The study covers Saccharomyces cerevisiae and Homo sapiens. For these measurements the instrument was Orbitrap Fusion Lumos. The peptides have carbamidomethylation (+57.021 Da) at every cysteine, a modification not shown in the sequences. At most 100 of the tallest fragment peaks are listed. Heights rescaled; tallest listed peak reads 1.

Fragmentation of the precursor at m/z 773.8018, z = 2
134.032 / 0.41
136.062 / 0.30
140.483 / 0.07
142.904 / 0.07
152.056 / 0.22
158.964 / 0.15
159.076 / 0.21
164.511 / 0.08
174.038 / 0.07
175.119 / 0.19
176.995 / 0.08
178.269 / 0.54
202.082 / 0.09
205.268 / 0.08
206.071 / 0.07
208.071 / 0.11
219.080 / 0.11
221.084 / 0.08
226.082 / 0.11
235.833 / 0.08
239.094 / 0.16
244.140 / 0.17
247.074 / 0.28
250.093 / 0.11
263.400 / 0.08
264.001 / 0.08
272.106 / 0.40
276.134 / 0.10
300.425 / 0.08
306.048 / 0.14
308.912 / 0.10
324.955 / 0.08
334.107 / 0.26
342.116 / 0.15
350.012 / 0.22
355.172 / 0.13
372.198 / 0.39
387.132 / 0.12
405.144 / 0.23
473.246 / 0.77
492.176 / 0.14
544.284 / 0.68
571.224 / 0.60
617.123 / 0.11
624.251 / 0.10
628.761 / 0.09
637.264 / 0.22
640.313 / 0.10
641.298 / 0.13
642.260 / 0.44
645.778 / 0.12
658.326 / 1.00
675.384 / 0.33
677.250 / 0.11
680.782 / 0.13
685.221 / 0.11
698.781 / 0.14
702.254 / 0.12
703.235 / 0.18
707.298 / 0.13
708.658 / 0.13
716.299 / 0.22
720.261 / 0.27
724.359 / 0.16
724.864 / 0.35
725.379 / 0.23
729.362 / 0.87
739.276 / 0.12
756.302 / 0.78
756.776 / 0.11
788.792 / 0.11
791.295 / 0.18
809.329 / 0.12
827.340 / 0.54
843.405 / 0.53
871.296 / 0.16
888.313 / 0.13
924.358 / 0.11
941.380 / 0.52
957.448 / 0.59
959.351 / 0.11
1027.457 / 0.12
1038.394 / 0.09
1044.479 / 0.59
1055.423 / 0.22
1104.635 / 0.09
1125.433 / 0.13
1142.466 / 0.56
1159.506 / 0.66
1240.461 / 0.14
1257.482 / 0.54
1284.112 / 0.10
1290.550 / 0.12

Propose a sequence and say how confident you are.
1. ASMDSNNANATQS(+79.97)R - 99%

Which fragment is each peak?
y1+ 175.12
y2+ 342.12
y4+ 571.22
y5+ 642.26
y6+ 756.30
y7+ 827.34
y8+ 941.38
y9+ 1055.42
y10+ 1142.47
y11+ 1257.48
b2+ 159.08
b4+ 405.14
b5+ 492.18
b7+ 720.26
b8+ 791.30
y2-H3PO4+ 244.14
y3-H3PO4+ 372.20
y4-H3PO4+ 473.25
y5-H3PO4+ 544.28
y5-H2O+ 624.25
y6-H3PO4+ 658.33
y6-NH3+ 739.28
y7-H3PO4+ 729.36
y7-H2O+ 809.33
y8-H3PO4+ 843.41
y8-NH3+ 924.36
y9-H3PO4+ 957.45
y9-NH3+ 1038.39
y10-H3PO4+ 1044.48
y10-NH3+ 1125.43
y11-H3PO4+ 1159.51
y11-NH3+ 1240.46
y12-H3PO4+ 1290.55
y12-H3PO4++ 645.78
b3-H2O+ 272.11
b4-H2O+ 387.13
b7-H2O+ 702.25
b7-NH3+ 703.24
b9-NH3+ 888.31
b10-NH3+ 959.35
int. SN 202.08
int. SM 219.08
int. MD 247.07
int. SMD 334.11

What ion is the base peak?
The identity of the m/z 658.326 peak is y6-H3PO4+: the last 6 residues (NATQSR), charge 1+ after loss of phosphoric acid.